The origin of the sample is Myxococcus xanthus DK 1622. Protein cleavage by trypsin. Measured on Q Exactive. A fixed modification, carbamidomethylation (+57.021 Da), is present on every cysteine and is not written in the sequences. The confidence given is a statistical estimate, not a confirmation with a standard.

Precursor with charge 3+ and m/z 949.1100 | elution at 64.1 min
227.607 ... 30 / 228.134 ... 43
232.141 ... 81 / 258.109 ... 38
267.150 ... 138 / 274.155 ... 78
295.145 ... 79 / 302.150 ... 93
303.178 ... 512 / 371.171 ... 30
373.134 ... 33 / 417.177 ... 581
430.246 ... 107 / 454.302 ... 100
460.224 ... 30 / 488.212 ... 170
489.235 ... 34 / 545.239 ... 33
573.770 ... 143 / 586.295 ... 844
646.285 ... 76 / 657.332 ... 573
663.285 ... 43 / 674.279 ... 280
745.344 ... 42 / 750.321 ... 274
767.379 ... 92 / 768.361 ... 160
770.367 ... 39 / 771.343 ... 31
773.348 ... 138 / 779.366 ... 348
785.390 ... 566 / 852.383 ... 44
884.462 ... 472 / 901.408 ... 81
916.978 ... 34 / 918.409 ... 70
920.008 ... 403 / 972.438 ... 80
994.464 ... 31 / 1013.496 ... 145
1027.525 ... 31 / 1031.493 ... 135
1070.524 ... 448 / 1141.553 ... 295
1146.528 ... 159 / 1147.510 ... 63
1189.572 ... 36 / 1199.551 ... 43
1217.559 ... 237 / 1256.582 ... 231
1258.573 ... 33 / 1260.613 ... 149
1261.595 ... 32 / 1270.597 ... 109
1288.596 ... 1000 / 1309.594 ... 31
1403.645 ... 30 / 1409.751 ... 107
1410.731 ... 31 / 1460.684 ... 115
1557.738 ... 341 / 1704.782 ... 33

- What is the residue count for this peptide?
  Residue count: 29.

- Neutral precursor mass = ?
  2844.308 Da = 3 × (m/z − 1.00728).

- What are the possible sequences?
  FFSGSHSPALDAAPGFDAGEVQAPADAGR
Posterior probability: 0.99

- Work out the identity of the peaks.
    1288.60 b13
  586.30 y6
  417.18 int PGFD
  657.33 y7
  785.39 y8
  303.18 y3
  884.46 y9
  1070.52 y11
  779.37 y16^2+
  1557.74 y16
  1141.55 y12
  750.32 b7
  1217.56 b12
  1256.58 y13
  488.21 int PGFDA
  768.36 y8-NH3
  1146.53 b11
  1013.50 y10
  573.77 b11^2+
  267.15 a2
  1031.49 b10
  1460.68 y15
  1270.60 b13-H2O
  302.15 int PGF
  767.38 y8-H2O
  232.14 y2
  972.44 b20-H2O^2+
  295.15 b2
  918.41 b9
  663.29 b6
  228.13 int VQ
  1199.55 b12-H2O
  770.37 y16-H2O^2+
  258.11 int DAA
  1189.57 a12
  489.24 y5
  545.24 int PGFDAG
  373.13 int DAGE
  1704.78 b17
  1403.65 y14

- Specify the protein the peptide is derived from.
  xanthine dehydrogenase (MXAN_3143, Q1D7M7), residues 470 to 498.

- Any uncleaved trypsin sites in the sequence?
  Missed cleavages: none.

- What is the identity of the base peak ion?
  mz=1288.596; ion=b13; description=the first 13 residues (FFSGSHSPALDAA), charge 1+

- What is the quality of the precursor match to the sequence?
  Calc. m/z 949.1107, error -0.8 ppm.